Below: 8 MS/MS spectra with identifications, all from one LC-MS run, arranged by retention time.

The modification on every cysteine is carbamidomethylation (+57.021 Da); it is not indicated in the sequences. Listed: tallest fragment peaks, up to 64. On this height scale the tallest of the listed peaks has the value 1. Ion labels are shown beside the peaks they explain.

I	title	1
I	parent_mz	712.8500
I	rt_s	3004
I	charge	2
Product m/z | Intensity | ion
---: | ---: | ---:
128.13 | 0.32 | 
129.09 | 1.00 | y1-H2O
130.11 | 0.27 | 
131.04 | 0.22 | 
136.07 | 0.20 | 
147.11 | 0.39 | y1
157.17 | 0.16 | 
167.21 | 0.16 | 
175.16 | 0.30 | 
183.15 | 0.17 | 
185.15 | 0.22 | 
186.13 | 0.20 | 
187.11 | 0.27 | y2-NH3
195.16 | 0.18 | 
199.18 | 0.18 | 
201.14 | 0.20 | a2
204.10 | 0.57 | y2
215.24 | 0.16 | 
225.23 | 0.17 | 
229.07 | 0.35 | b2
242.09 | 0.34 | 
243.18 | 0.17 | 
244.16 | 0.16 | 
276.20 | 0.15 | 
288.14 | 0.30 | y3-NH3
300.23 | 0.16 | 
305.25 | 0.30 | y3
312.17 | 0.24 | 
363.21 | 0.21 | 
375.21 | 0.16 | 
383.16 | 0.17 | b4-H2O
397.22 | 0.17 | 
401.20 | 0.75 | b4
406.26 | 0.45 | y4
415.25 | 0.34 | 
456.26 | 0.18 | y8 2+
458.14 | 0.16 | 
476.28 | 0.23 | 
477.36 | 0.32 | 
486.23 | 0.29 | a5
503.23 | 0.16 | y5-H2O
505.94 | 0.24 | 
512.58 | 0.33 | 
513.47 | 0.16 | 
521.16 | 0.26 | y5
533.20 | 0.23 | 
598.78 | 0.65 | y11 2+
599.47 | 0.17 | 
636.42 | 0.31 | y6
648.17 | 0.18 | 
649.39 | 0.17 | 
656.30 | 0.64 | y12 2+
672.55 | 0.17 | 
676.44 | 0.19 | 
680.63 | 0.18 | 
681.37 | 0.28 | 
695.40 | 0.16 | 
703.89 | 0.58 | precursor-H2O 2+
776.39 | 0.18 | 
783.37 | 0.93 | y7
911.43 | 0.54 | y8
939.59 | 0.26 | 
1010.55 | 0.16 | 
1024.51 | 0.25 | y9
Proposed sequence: IDGDLKFDDTTGK
P(correct): 99%
Other contenders: none in contention
Modifications: none
Molecular formula: C61H97N15O24
Precursor neutral mass: 1423.685 Da
Stretches of unproven order: G3-D4

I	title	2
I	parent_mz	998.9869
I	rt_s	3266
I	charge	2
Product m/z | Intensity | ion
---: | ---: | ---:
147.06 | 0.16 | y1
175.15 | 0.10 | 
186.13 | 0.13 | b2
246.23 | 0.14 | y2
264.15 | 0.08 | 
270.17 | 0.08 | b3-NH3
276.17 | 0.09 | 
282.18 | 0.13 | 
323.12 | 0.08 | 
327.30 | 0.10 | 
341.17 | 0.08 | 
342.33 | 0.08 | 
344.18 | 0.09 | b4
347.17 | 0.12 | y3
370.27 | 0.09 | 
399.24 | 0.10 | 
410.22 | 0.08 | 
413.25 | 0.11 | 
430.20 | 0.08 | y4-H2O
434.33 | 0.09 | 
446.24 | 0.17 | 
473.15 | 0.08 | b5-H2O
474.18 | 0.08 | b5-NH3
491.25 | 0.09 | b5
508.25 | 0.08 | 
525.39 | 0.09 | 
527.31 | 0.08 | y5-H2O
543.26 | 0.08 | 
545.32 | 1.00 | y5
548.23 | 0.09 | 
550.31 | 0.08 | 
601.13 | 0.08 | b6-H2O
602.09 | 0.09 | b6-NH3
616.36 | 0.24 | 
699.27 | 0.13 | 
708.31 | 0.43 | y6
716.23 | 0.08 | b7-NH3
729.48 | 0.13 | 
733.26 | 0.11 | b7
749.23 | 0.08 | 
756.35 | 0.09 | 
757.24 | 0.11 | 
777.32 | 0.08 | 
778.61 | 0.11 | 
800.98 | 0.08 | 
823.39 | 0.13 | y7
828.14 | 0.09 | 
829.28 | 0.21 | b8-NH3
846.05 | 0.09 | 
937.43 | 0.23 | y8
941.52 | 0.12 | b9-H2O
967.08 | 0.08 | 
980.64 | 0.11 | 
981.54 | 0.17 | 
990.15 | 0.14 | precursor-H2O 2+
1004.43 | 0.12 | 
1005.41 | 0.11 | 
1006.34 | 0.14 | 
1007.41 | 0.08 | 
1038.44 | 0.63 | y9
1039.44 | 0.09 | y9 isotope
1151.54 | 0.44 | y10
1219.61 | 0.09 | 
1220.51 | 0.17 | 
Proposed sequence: ANTGM(ox)QNIITNDYPTTVK
P(correct): 99%
Other contenders: none in contention
Modifications: oxidation on M5
Molecular formula: C84H137N23O31S
Precursor neutral mass: 1995.959 Da
Stretches of unproven order: A1-N2, T3-G4, Q6-N7, P14-T15

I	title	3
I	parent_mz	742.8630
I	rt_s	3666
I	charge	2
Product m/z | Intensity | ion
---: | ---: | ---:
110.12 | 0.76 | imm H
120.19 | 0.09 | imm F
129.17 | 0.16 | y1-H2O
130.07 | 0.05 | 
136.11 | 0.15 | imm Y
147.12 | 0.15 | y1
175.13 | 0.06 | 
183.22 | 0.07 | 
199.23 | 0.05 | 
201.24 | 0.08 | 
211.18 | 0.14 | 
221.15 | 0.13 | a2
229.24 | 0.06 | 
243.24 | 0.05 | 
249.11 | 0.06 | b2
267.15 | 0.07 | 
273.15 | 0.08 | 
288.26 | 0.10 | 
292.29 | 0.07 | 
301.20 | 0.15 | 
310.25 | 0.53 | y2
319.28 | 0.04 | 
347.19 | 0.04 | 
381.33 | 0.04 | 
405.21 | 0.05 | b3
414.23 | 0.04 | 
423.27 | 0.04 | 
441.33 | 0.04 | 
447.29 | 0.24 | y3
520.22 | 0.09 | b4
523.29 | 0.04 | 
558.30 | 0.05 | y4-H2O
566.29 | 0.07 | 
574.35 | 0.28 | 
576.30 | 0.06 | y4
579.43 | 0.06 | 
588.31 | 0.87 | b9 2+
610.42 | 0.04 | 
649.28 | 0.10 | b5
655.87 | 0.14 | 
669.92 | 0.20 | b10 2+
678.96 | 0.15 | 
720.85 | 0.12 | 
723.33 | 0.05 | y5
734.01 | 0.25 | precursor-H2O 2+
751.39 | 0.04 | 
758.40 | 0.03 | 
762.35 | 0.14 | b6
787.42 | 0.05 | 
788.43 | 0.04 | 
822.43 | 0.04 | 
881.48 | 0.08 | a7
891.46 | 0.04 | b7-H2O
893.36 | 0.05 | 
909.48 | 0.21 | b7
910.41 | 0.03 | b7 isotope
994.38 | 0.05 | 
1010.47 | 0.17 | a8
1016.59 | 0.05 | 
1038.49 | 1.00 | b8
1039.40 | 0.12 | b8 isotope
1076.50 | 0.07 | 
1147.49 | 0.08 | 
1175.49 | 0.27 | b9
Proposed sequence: TFRDELFEHYK
P(correct): 99%
Other contenders: none in contention
Modifications: none
Molecular formula: C69H97N17O20
Precursor neutral mass: 1483.711 Da
Stretches of unproven order: T1-F2

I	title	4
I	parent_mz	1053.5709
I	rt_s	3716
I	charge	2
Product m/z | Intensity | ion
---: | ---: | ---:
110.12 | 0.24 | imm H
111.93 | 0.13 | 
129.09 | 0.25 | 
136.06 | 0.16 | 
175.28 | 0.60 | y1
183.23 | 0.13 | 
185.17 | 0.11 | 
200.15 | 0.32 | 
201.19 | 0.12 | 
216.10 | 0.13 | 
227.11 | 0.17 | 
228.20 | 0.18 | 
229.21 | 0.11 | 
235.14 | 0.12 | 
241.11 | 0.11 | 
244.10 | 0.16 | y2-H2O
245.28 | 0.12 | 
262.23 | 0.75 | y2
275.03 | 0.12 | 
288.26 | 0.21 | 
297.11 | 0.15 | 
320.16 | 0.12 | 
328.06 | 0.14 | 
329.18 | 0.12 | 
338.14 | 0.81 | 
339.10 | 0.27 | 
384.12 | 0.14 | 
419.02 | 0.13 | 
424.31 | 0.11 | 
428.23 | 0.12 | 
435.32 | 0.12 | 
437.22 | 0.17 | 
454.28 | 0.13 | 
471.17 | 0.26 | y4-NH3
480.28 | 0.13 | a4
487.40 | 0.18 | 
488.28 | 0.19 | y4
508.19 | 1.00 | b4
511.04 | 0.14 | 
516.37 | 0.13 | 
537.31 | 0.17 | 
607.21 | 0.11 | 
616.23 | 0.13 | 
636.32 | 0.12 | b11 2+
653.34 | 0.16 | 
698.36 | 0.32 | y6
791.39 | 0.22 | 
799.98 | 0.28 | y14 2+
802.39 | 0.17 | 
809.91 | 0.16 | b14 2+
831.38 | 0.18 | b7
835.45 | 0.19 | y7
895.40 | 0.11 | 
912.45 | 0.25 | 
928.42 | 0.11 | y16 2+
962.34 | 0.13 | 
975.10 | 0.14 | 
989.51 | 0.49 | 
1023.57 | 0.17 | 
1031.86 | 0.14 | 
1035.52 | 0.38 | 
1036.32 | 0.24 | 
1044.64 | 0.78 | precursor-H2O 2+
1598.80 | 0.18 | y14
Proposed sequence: YSTRPPEILLTHPLPESR
P(correct): 90%
Other contenders: none in contention
Modifications: none
Molecular formula: C95H152N26O28
Precursor neutral mass: 2105.127 Da
Stretches of unproven order: Y1-S2, T3-R4, P5-E7, I8-T11, P13-L14, P15-E16

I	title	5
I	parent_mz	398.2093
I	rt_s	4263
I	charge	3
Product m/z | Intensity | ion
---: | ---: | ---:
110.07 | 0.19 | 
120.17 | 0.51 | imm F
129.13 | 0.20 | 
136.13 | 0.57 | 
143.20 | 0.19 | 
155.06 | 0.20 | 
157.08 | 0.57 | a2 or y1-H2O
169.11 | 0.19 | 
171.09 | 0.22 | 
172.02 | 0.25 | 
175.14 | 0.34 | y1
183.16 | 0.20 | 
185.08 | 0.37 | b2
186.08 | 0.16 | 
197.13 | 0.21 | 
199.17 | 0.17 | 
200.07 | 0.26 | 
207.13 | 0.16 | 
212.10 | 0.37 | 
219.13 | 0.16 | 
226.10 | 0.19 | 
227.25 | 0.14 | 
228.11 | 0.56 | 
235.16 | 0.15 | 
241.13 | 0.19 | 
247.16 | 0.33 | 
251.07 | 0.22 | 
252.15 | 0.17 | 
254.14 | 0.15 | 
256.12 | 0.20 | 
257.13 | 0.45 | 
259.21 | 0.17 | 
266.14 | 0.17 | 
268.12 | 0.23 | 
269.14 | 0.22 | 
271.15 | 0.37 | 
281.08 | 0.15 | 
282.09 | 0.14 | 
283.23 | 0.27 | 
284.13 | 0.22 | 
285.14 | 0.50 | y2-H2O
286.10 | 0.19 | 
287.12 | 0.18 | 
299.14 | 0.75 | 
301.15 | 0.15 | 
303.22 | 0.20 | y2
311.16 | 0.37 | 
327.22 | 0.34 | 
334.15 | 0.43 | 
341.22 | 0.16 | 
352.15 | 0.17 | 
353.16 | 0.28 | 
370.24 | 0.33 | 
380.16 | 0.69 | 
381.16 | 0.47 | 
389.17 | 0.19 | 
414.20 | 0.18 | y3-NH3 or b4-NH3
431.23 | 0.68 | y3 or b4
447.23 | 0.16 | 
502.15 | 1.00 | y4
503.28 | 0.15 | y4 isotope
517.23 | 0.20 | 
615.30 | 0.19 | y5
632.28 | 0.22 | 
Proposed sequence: ALMDFLAQQR
P(correct): 98%
Other contenders: none in contention
Modifications: none
Molecular formula: C52H85N15O15S
Precursor neutral mass: 1191.606 Da
Stretches of unproven order: A1-L2, M3-F5, A7-Q8

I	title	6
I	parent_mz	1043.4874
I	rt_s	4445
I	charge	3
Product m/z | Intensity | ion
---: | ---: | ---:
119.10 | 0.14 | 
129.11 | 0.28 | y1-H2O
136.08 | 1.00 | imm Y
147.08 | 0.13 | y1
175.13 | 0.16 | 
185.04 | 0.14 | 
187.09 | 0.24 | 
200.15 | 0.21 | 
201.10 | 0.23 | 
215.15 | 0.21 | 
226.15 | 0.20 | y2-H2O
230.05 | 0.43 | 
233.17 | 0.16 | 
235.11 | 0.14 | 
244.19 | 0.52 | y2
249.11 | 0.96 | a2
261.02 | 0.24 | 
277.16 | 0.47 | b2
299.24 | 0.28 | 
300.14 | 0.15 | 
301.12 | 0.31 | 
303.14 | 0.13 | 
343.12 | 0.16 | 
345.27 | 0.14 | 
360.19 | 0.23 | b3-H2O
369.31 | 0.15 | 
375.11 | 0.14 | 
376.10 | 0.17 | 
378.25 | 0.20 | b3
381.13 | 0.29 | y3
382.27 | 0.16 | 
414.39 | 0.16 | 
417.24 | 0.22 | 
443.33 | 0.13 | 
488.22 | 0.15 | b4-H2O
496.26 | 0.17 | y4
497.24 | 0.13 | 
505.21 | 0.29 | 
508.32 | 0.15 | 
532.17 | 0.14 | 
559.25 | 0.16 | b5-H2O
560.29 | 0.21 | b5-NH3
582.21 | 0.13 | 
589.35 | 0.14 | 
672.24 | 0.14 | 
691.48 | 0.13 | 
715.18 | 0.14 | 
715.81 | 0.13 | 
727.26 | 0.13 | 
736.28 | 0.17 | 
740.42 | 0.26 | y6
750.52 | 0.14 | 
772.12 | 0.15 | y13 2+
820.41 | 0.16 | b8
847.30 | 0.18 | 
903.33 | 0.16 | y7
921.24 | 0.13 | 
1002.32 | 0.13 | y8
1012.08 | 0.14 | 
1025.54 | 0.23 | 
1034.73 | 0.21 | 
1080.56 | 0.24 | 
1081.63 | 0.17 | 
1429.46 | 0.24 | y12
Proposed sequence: YLTQAGEGVM(ox)ELDYLPSDKVYEDDHPK
P(correct): 90%
Other contenders: none in contention
Modifications: oxidation on M10
Molecular formula: C138H206N32O49S
Precursor neutral mass: 3127.440 Da
Stretches of unproven order: Y1-L2, Q4-G8, V9-Y14, P16-K19, E22-D23

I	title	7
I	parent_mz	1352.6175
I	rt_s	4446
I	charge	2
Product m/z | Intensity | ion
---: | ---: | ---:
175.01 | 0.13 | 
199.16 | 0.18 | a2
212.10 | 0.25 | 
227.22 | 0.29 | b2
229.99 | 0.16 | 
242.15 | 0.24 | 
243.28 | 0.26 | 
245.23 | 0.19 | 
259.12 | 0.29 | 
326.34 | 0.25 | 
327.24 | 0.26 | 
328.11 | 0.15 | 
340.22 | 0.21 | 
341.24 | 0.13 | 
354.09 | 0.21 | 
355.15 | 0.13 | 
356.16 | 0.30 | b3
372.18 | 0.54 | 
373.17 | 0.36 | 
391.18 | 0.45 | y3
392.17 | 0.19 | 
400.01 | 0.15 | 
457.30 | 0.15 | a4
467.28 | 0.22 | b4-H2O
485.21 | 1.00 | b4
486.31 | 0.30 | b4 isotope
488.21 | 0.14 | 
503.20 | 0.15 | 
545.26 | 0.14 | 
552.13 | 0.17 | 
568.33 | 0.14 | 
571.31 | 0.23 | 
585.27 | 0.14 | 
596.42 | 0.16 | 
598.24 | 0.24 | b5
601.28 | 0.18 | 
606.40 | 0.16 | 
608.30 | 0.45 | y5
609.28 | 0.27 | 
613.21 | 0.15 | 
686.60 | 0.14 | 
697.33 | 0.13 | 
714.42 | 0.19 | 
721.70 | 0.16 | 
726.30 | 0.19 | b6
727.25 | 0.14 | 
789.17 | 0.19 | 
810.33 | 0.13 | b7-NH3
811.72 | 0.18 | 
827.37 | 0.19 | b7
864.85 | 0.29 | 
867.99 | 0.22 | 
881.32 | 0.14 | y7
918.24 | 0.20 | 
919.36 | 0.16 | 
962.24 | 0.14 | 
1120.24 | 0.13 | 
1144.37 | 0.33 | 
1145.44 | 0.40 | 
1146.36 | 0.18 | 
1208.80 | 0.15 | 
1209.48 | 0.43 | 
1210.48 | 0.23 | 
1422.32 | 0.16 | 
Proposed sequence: LLEEIQTQYTNYPETCLGCPM(ox)K
P(correct): 99%
Other contenders: none in contention
Modifications: oxidation on M21
Molecular formula: C116H182N28O40S3
Precursor neutral mass: 2703.220 Da
Stretches of unproven order: Q8-T15, C16-L17, G18-C19, P20-K22

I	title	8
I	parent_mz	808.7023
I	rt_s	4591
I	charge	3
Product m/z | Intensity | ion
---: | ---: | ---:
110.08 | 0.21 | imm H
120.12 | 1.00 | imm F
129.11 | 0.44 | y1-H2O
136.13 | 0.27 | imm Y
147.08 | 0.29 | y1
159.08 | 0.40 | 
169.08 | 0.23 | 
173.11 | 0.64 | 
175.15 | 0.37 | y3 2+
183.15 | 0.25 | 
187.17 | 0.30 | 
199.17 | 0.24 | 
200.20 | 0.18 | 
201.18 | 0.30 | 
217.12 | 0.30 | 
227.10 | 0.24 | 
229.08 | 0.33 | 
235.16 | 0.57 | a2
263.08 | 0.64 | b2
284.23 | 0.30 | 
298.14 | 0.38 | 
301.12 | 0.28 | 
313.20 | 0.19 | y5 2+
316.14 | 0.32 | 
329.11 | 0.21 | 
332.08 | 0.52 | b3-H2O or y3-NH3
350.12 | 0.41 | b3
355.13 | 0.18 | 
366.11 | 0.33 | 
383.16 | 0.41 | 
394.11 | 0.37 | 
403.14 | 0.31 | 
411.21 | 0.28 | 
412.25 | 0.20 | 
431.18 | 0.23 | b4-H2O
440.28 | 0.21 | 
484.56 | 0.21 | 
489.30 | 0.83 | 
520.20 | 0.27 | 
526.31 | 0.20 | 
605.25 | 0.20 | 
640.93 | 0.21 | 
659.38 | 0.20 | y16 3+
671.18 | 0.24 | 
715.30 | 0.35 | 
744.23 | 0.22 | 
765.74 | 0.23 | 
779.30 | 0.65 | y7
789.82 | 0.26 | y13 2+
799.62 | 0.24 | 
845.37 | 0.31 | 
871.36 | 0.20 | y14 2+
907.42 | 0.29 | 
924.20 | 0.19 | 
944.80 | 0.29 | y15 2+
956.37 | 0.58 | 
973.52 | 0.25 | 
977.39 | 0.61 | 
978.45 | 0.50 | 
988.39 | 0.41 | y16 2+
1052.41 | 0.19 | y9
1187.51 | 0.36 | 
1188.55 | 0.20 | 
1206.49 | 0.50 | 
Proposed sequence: FDSVSM(ox)YYLLHCLPGEM(ox)TTK
P(correct): 99%
Other contenders: none in contention
Modifications: oxidation on M6 and oxidation on M17
Molecular formula: C107H162N24O34S3
Precursor neutral mass: 2423.085 Da
Stretches of unproven order: F1-D2, Y8-H11, C12-L13, P14-G15, E16-M17

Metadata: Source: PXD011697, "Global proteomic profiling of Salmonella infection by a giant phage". The sample was sourced from Salmonella phage SPN3US. Recorded for this sample: material: cells; medium: M9CA medium with glucose. The proteins were cleaved with trypsin. Data were collected on Orbitrap Fusion Lumos. Fragment masses are of low resolution, good to about 0.5 m/z.